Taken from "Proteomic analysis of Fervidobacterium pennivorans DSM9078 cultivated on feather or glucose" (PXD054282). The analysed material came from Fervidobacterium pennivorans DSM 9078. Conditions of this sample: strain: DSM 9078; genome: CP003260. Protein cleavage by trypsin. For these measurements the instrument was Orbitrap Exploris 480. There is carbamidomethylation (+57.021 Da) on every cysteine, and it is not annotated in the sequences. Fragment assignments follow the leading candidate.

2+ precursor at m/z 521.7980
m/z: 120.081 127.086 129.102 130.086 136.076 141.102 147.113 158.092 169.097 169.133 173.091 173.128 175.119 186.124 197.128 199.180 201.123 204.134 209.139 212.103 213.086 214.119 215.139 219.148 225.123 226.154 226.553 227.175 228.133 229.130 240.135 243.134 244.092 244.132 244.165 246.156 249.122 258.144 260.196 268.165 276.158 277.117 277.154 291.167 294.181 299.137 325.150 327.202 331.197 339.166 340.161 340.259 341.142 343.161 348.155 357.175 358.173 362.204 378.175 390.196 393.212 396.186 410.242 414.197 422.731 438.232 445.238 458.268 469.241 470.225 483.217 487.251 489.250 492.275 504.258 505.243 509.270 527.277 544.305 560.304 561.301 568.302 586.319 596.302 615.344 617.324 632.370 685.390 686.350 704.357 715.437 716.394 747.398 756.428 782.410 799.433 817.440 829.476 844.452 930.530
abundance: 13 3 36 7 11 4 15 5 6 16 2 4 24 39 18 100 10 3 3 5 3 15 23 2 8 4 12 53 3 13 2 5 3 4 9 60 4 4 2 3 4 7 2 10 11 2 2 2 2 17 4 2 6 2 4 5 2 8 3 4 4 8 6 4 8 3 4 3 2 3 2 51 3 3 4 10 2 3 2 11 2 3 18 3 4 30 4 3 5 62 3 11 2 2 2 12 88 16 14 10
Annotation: 147.11 is y1 +K, 244.17 is y2 +P, 331.20 is y3 +S, 445.24 is y4 +N, 544.31 is y5 +V, 615.34 is y6 +A, 716.39 is y7 +T, 829.48 is y8 +L, 214.12 is b2 +NV, 327.20 is b3 +L, 799.43 is b8, 129.10 is y1-18, 130.09 is y1-17, 226.15 is y2-18, 527.28 is y5-17, 410.24 is b4-18, 782.41 is b8-17, 186.12 is a2
Sequence: NVLTAVNSPK
How sure: 90%
Modifications: none
Molecular formula: C45H79N13O15
Monoisotopic mass: 1041.5819 Da
Mass error: -0.4 ppm
Share of listed intensity explained: 17%
Bonds covered: 8 of 9
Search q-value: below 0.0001
Protein: Serine-pyruvate aminotransferase/archaeal aspartate aminotransferase (Ferpe_0342, H9UAE0)
Location: 290-299
Measured neutral mass: 1041.581 Da
Termini: one end was not made by the enzyme
Order not shown by the fragments: N1-V2